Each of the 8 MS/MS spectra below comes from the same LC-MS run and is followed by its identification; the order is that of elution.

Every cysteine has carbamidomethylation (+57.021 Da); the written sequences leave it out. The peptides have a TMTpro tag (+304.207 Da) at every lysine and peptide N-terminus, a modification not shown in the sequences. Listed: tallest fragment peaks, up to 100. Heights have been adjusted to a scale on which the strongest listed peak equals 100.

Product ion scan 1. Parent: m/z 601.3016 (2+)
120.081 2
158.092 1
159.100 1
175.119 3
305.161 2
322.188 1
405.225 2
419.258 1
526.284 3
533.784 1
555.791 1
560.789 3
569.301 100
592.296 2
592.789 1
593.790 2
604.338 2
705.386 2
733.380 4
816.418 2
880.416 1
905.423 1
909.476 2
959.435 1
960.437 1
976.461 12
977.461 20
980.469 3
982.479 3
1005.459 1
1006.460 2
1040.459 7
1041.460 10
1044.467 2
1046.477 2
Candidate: NANEM(ox)FR (90%)
Precursor mass error: +0.4 ppm
Cleavages seen: 5 of 6
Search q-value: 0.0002
Residues whose order the peaks leave open: A2-N3
Interpreted peaks: 120.081 imm. F; 158.092 y1-17; 175.119 y1; 305.161 y2-17; 322.188 y2; 405.225 y3-64; 419.258 b1; 569.301 precursor-64(2+); 592.296 precursor-18(2+); 592.789 precursor-17(2+); 604.338 b3; 705.386 a4; 733.380 b4; 816.418 b5-64; 880.416 b5

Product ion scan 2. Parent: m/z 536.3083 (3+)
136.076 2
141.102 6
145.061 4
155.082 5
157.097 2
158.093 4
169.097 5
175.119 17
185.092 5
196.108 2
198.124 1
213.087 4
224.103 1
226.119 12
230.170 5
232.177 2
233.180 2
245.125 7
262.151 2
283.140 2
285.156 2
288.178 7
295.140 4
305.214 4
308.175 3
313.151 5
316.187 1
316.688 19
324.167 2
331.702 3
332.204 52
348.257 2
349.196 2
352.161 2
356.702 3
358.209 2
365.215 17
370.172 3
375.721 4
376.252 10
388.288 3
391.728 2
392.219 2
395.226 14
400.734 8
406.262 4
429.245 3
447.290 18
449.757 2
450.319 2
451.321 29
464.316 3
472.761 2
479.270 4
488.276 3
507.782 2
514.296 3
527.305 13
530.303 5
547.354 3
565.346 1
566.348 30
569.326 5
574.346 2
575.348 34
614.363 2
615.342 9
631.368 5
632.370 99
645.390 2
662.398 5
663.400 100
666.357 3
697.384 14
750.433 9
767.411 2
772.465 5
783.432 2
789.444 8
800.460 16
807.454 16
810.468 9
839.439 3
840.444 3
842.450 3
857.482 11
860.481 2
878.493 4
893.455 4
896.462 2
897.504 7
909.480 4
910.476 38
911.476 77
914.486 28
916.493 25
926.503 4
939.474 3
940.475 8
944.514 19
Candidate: AAQGPAGSPDK (99%)
Precursor mass error: +3.7 ppm
Cleavages seen: 10 of 10
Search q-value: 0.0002
Residues whose order the peaks leave open: none
Interpreted peaks: 141.102 int PA-28; 145.061 int GS; 155.082 int GP; 157.097 int SP-28; 169.097 int PA; 185.092 int SP; 213.087 int PD; 226.119 int GPA; 283.140 int QGP; 305.214 tag ion; 313.151 int PAGS; 332.204 y3(2+); 348.257 a1; 375.721 y4(2+); 376.252 b1; 395.226 y5-18(2+); 447.290 b2; 451.321 y1; 479.270 y7-18(2+); 488.276 y7(2+); 507.782 y8-18(2+); 530.303 precursor-18(3+); 547.354 a3; 566.348 y2; 575.348 b3; 614.363 b4-18; 615.342 b4-17; 632.370 b4; 645.390 y3-18; 663.400 y3; 750.433 y4; 772.465 a6; 783.432 b6-17; 789.444 y5-18; 800.460 b6; 807.454 y5; 857.482 b7; 860.481 y6-18; 878.493 y6; 926.503 b8-18; 944.514 b8

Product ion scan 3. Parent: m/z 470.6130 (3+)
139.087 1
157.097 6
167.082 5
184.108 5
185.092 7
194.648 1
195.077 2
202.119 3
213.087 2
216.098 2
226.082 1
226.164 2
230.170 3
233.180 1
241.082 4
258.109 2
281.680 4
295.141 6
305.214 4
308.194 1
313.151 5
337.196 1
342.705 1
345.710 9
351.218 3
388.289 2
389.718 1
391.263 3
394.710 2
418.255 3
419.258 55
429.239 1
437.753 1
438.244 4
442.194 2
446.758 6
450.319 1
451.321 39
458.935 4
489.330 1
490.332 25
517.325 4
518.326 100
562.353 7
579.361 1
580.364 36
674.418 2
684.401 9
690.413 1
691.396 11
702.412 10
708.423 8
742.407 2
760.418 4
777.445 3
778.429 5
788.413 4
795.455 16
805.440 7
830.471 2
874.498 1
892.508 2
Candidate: NVPSQEK (99%)
Precursor mass error: +0.0 ppm
Cleavages seen: 6 of 6
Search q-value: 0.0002
Residues whose order the peaks leave open: none
Interpreted peaks: 157.097 int PS-28; 167.082 int PS-18; 185.092 int PS; 216.098 int SQ; 226.164 y1(2+); 258.109 int QE; 281.680 y2-18(2+); 295.141 int PSQ-18; 305.214 tag ion; 313.151 int PSQ; 345.710 y3-18(2+); 389.718 y4-17(2+); 391.263 a1; 419.258 b1; 437.753 y5-18(2+); 438.244 y5-17(2+); 442.194 int PSQE; 446.758 y5(2+); 451.321 y1; 490.332 a2; 518.326 b2; 562.353 y2-18; 580.364 y2; 674.418 a4; 684.401 b4-18; 690.413 y3-18; 691.396 y3-17; 702.412 b4; 708.423 y3; 777.445 y4-18; 778.429 y4-17; 795.455 y4; 830.471 b5; 874.498 y5-18; 892.508 y5

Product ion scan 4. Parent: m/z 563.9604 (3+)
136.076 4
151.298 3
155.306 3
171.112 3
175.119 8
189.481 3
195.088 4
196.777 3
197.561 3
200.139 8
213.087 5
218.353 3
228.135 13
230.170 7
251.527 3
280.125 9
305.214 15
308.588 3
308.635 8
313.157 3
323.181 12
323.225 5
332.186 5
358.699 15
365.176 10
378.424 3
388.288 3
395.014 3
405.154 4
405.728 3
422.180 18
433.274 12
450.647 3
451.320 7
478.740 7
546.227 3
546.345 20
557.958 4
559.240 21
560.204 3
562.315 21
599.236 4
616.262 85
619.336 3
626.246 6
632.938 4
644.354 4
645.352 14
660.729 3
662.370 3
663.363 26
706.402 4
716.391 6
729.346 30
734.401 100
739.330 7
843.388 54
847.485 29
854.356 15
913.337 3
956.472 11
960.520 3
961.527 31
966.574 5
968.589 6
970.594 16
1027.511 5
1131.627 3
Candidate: QETAINIGHSCR (99%)
Precursor mass error: +0.3 ppm
Cleavages seen: 10 of 11
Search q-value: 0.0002
Residues whose order the peaks leave open: S10-C11
Interpreted peaks: 171.112 int IG; 175.119 y1; 195.088 int GH; 200.139 int IN-28; 228.135 int IN; 280.125 y4(2+); 305.214 tag ion; 308.635 y5(2+); 365.176 y6(2+); 405.154 y3-17; 422.180 y3; 433.274 b1; 478.740 y8(2+); 557.958 precursor-18(3+); 559.240 y4; 562.315 b2; 599.236 y5-17; 616.262 y5; 645.352 b3-18; 663.363 b3; 706.402 a4; 716.391 b4-18; 729.346 y6; 734.401 b4; 843.388 y7; 847.485 b5; 956.472 y8; 961.527 b6; 1027.511 y9; 1131.627 b8

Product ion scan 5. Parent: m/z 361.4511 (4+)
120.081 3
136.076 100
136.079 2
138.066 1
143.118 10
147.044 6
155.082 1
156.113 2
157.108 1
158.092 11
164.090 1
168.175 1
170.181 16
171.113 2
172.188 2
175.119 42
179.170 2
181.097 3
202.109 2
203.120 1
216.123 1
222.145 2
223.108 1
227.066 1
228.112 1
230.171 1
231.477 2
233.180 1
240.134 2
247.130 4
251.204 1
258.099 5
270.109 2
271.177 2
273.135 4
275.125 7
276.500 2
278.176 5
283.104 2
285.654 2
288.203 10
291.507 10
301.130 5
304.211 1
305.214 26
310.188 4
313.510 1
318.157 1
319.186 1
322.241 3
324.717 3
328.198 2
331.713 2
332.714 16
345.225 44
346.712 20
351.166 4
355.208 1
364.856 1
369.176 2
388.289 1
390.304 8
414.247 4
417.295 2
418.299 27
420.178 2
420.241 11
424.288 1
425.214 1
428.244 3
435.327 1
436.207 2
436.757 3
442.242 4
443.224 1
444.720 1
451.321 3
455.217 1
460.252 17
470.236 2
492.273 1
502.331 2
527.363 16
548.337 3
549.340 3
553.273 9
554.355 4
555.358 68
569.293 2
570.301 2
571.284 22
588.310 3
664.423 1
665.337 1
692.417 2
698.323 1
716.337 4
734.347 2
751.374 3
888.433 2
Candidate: LHHYQDGIR (99%)
Precursor mass error: +0.1 ppm
Cleavages seen: 8 of 8
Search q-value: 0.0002
Residues whose order the peaks leave open: none
Interpreted peaks: 136.076 imm. Y; 143.118 int GI-28; 157.108 y1-18; 158.092 y1-17; 171.113 int GI; 175.119 y1; 231.477 b3(3+); 247.130 int HH-28; 271.177 y2-17; 273.135 int HY-28; 275.125 int HH; 285.654 y5-18(2+); 288.203 y2; 301.130 int HY; 305.214 tag ion; 328.198 y3-17; 345.225 y3; 346.712 b3(2+); 390.304 a1; 418.299 b1; 428.244 b4(2+); 436.207 y7-17(2+); 442.242 y4-18; 443.224 y4-17; 444.720 y7(2+); 460.252 y4; 492.273 b5(2+); 527.363 a2; 555.358 b2; 569.293 b7-18(2+); 570.301 y5-18; 571.284 y5-17; 588.310 y5; 664.423 a3; 692.417 b3; 734.347 y6-17; 751.374 y6; 888.433 y7

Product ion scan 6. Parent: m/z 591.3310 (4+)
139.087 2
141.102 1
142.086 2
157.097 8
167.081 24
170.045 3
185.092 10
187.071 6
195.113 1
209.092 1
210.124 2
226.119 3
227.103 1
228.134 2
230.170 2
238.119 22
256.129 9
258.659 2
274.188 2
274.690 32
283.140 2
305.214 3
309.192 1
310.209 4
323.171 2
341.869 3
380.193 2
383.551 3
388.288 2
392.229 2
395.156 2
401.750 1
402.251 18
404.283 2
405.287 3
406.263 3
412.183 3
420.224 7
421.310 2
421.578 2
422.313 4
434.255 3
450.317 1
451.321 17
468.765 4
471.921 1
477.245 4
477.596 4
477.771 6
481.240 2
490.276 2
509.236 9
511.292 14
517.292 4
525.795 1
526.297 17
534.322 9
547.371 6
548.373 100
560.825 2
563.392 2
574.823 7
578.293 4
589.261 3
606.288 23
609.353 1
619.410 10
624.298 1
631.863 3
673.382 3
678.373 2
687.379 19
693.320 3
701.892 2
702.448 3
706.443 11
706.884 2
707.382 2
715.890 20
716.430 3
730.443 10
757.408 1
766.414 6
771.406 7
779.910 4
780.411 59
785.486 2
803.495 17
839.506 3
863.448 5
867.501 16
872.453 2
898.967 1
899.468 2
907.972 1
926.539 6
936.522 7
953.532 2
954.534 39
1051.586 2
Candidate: TQPVHSPPPQGEPSAPK (99%)
Precursor mass error: +0.5 ppm
Cleavages seen: 14 of 16
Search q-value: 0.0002
Residues whose order the peaks leave open: P3-V4, P9-Q10
Interpreted peaks: 157.097 int SP-28; 167.081 int SP-18; 185.092 int SP; 187.071 int GE; 195.113 int PP; 209.092 int EP-18; 226.119 int QP; 227.103 int EP; 238.119 int PSA-18; 256.129 int PSA; 274.690 y2(2+); 283.140 int PQG; 305.214 tag ion; 310.209 y3(2+); 323.171 int PPQ; 380.193 int PPQG; 402.251 y5(2+); 406.263 b1; 412.183 int PQGE; 420.224 int PPPQ; 434.255 b5(2+); 451.321 y1; 468.765 b6-18(2+); 477.245 int PPPQG; 477.771 b6(2+); 509.236 int PPQGE; 517.292 b2-17; 526.297 b7(2+); 534.322 b2; 548.373 y2; 574.823 b8(2+); 606.288 int PPPQGE; 619.410 y3; 678.373 b10-18(2+); 687.379 b10(2+); 702.448 a4; 706.443 y4; 706.884 b11-18(2+); 707.382 b11-17(2+); 715.890 b11(2+); 730.443 b4; 771.406 b12-18(2+); 780.411 b12(2+); 785.486 y5-18; 803.495 y5; 839.506 a5; 863.448 b14-18(2+); 867.501 b5; 872.453 b14(2+); 898.967 b15-18(2+); 899.468 b15-17(2+); 907.972 b15(2+); 926.539 a6; 936.522 b6-18; 954.534 b6; 1051.586 b7

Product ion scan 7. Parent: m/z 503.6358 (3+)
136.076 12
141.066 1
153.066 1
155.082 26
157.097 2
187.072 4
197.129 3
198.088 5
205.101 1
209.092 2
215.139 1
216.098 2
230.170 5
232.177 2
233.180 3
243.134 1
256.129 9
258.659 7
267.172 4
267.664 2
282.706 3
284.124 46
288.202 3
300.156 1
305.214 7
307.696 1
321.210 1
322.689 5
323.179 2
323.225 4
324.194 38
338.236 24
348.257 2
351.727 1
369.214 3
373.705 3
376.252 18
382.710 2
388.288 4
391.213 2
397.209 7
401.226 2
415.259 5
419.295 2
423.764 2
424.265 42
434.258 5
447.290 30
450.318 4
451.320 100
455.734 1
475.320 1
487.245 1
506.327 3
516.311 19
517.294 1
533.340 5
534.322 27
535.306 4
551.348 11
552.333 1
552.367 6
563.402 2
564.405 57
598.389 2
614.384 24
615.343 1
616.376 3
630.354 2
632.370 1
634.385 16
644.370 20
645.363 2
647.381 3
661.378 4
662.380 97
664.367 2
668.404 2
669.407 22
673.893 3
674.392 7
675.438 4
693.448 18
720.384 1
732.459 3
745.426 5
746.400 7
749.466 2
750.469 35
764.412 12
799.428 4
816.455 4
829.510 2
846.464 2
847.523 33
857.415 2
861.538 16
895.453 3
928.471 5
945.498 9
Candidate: AASQPGELK (99%)
Precursor mass error: +0.0 ppm
Cleavages seen: 8 of 8
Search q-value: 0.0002
Residues whose order the peaks leave open: none
Interpreted peaks: 155.082 int PG; 187.072 int GE; 198.088 int SQ-18; 215.139 int EL-28; 216.098 int SQ; 243.134 int EL; 282.706 y2(2+); 284.124 int PGE; 300.156 int GEL; 305.214 tag ion; 348.257 a1; 376.252 b1; 397.209 int PGEL; 415.259 y5-18(2+); 419.295 a2; 424.265 y5(2+); 447.290 b2; 451.320 y1; 506.327 a3; 516.311 b3-18; 534.322 b3; 564.405 y2; 634.385 a4; 644.370 b4-18; 662.380 b4; 675.438 y3-18; 693.448 y3; 732.459 y4-18; 750.469 y4; 799.428 b6-17; 816.455 b6; 829.510 y5-18; 847.523 y5; 928.471 b7-17; 945.498 b7

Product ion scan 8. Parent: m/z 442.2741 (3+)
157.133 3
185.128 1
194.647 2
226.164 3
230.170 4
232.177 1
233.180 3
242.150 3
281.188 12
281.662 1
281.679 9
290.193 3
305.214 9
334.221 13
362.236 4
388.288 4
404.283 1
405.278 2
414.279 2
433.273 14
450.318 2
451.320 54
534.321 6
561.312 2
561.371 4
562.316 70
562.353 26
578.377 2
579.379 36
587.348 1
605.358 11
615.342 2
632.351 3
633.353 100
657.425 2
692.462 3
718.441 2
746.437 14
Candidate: GAEALQK (99%)
Precursor mass error: -0.2 ppm
Cleavages seen: 6 of 6
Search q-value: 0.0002
Residues whose order the peaks leave open: none
Interpreted peaks: 157.133 int AL-28; 185.128 int AL; 226.164 y1(2+); 242.150 int LQ; 281.679 y2-17(2+); 290.193 y2(2+); 305.214 tag ion; 362.236 b1; 405.278 a2; 433.273 b2; 451.320 y1; 534.321 a3; 561.371 y2-18; 562.316 b3; 562.353 y2-17; 579.379 y2; 605.358 a4; 615.342 b4-18; 633.353 b4; 692.462 y3; 718.441 a5; 746.437 b5

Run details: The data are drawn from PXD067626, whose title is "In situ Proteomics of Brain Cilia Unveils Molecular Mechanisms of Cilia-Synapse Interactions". Sampled organism(s): Mus musculus. Streptavidin bead enrichment of biotinylated proteins, on-bead trypsin digestion, TMTpro labelling, pooling, high-pH reversed-phase fractionation (6 or 12 fractions); nanoLC on Accucore C18 with FAIMS on Orbitrap Exploris 480 or Ascend, HCD MS2. The peptides come from proteins digested with trypsin. Fragmentation by HCD.